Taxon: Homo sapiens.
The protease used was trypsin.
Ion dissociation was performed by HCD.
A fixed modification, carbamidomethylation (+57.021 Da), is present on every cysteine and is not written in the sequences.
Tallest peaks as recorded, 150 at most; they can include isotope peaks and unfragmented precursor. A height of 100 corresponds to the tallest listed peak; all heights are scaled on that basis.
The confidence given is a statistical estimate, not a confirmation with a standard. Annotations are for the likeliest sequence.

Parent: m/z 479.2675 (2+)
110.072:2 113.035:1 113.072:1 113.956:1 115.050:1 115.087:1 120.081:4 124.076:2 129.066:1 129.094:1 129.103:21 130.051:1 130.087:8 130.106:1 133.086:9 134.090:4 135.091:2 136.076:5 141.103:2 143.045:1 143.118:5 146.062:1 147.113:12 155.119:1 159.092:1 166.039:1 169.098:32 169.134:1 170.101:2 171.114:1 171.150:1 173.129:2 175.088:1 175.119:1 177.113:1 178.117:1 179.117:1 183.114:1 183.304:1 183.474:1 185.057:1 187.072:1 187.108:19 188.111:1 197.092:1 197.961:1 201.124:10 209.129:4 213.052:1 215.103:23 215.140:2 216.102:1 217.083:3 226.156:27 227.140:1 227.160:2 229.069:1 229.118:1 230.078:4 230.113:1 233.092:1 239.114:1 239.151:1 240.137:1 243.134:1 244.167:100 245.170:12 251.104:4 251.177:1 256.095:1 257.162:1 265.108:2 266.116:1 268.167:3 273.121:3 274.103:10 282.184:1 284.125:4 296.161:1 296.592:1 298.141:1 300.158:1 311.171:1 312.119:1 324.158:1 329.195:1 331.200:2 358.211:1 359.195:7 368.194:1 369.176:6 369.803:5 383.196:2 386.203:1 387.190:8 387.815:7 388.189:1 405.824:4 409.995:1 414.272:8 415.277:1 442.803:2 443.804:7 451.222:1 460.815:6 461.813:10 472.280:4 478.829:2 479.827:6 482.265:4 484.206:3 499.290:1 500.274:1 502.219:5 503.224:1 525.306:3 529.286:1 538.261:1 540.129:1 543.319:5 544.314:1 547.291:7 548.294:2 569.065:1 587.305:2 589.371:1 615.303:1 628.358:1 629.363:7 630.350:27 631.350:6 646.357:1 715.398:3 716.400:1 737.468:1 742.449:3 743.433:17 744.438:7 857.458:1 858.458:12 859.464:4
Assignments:
147.113,y1 +K
244.167,y2 +P
414.272,y4 +GI
543.319,y5 +Q(deam)
630.350,y6 +S
743.433,y7 +I
858.458,y8 +D
215.103,b2 +VD
129.103,y1-H2O
130.087,y1-NH3
226.156,y2-H2O
227.140,y2-NH3
197.092,b2-H2O
187.108,a2
143.118,int GI-CO
171.114,int GI
173.129,int IS-CO
183.114,int IS-H2O
187.072,int Q(deam)G
201.124,int IS
217.083,int SQ(deam)
229.118,int DI
256.095,int SQ(deam)G-H2O
268.167,int GIP
274.103,int SQ(deam)G
300.158,int Q(deam)GI
387.190,int ISQ(deam)G
130.106,y1-H2O 13C
188.111,a2 13C
227.160,y2-H2O 13C
245.170,y2 13C
388.189,int ISQ(deam)G 13C
415.277,y4 13C
631.350,y6 13C
744.438,y7 13C
859.464,y8 13C
Likeliest peptide: VDISQ(deam)GIPK 99%
Modifications: deamidation on Q5 | Formula: C42H72N10O15 | Calculated monoisotopic mass: 956.5179 Da | Error: +2.7 ppm | Precursor neutral mass: 956.520 Da | Stretches of unproven order: G6-I7